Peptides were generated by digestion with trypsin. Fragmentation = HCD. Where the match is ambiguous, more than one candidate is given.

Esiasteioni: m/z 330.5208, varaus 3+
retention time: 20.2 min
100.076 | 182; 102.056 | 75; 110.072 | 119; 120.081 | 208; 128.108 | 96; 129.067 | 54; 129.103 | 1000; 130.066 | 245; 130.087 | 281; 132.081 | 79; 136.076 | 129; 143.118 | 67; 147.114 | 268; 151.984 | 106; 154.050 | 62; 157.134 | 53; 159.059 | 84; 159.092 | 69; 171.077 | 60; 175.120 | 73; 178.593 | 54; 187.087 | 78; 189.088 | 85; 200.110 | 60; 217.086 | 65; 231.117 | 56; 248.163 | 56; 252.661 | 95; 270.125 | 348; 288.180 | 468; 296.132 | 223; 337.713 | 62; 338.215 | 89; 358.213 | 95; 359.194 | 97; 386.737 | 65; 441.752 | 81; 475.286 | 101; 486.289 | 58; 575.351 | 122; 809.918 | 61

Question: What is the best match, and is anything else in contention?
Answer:
#1 EWVAKQTK [99%]

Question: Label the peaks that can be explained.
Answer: y_1 at 147.11, y_2 at 248.16, y_4++ at 252.66, y_5 at 575.35, y_5++ at 288.18, y_6++ at 337.71, y_1-H2O at 129.10, y_1-NH3 at 130.09, y_3-H2O at 358.21, y_3-NH3 at 359.19, a_1 at 102.06, W immonium at 159.09

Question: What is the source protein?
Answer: Cytochrome c oxidase subunit 4 isoform 1, mitochondrial (COX4I1, P13073), residues 136 to 143.

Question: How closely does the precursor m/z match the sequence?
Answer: Calculation gives m/z 330.5187, hence an error of +6.4 ppm.

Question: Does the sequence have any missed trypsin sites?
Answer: 1, C-terminal to K5.

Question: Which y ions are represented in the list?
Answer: y1, y2, y4, y5 and y6.